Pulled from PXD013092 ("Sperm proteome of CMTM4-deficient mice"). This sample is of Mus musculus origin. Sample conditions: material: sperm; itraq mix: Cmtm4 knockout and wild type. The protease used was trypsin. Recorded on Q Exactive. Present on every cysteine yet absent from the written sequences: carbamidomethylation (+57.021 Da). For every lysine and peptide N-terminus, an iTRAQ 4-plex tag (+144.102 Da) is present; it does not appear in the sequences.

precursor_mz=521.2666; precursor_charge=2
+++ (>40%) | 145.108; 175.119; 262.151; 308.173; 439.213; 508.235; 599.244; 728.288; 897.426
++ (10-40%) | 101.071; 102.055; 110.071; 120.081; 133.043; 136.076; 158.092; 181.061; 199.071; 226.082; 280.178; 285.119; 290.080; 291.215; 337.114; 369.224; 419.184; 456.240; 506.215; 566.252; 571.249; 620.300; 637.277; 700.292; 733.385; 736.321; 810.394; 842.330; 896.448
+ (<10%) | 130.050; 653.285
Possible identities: {"SNCFTIR": "65%"}
Measured neutral mass: 1040.519 Da
Fragment ions:
- 175.119: y(1)
- 810.394: y(6)
- 506.215: b(3)
- 653.285: b(4)
- 158.092: y(1)-NH3
- 736.321: b(5)-H2O
- 120.081: F immonium
- 133.043: C(cam) immonium
- 145.108: intact tag